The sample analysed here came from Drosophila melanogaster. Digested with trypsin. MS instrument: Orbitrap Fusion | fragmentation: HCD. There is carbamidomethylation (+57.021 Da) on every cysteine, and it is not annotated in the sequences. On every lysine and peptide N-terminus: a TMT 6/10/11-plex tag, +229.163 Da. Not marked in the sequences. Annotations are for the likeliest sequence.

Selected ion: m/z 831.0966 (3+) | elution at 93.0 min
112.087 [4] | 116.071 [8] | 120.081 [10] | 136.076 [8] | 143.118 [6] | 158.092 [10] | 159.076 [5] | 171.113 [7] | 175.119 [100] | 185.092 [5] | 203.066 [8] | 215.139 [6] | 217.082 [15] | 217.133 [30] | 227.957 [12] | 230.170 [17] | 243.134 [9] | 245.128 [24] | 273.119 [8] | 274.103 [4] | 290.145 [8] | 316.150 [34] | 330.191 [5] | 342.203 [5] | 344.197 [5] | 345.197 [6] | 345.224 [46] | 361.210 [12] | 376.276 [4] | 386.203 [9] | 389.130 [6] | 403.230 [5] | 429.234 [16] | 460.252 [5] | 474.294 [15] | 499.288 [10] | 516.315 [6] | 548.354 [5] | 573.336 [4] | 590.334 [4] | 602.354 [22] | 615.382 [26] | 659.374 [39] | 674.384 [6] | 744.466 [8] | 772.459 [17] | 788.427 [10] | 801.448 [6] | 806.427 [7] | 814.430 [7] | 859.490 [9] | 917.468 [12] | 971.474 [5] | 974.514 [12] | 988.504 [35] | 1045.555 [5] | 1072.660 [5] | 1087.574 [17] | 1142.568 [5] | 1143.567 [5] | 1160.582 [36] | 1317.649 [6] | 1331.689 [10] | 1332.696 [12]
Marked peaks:
imm(R-NH3) 112.087
imm(F) 120.081
int(GL-CO) 143.118
y1-NH3 158.092
int(GL) 171.113
y1 175.119
int(SD) 203.066
int(TL) 215.139
int(PF-CO) 217.133
tag ion 230.170
int(PF) 245.128
int(SDA) 274.103
int(LSD) 316.150
int(PFV) 344.197
y3 345.224
b1 361.210
y7-NH3++ 386.203
int(SDAD) 389.130
y4 460.252
b2 474.294
y5 573.336
b3 602.354
b4 659.374
y6 674.384
a5 744.466
b5 772.459
y7 788.427
b6 859.490
y8 917.468
y9-NH3 971.474
b7 974.514
y9 988.504
b8 1045.555
y10 1087.574
b9-H2O 1142.568
b9-H2O M+1 1143.567
b9 1160.582
y12 1331.689
y12 M+1 1332.696
First choice: MLQGLSDADPFVAENTLDGLR [99%]
Calculated mass: 2490.2627 Da
Error: +2.1 ppm
Share of listed intensity explained: 76%
Bond coverage: 18 of 20
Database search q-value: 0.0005
Protein: Lethal (3) 80Fj, isoform A (l(3)80Fj, Q7PLL6)
Protein positions: 2006-2026
Protein's organism: Drosophila melanogaster
Termini: one end was not made by the enzyme